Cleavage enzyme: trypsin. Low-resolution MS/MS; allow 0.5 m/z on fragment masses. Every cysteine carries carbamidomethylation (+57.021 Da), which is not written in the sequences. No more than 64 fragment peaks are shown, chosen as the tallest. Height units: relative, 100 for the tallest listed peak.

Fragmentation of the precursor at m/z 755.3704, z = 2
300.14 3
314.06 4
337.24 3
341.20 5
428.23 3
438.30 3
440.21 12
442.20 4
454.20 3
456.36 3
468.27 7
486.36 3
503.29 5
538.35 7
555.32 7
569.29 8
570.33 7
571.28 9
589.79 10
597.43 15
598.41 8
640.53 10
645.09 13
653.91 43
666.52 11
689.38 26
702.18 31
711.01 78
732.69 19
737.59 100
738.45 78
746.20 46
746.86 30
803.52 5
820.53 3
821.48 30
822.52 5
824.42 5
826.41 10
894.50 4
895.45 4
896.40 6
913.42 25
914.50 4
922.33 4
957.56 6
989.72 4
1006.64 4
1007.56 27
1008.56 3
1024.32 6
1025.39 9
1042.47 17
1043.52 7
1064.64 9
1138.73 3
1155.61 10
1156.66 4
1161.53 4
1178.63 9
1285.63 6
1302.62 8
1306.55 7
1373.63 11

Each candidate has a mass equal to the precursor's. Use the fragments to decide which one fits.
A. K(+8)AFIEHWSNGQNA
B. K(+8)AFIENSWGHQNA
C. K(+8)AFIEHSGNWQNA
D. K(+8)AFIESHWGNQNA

D, K(+8)AFIESHWGNQNA. The b and y ion matches total 14 for A, 12 for B, 15 for C and 18 for D.

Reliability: very strong
Explained peaks: 337.24 b3-H2O+, 428.23 y4-H2O+, 440.21 a4+, 468.27 b4+, 503.29 y5+, 589.79 b10++, 597.43 b5+, 653.91 b11++, 666.52 b6-H2O+, 689.38 y6+, 711.01 b12++, 746.20 prec-H2O++, 803.52 b7-H2O+, 821.48 b7+, 822.52 b7+ isotope, 826.41 y7+, 895.45 y8-H2O+, 896.40 y8-NH3+, 913.42 y8+, 914.50 y8+ isotope, 1007.56 b8+, 1008.56 b8+ isotope, 1025.39 y9-NH3+, 1042.47 y9+, 1043.52 y9+ isotope, 1064.64 b9+, 1155.61 y10+, 1156.66 y10+ isotope, 1161.53 b10-NH3+, 1178.63 b10+, 1285.63 y11-NH3+, 1302.62 y11+, 1306.55 b11+, 1373.63 y12+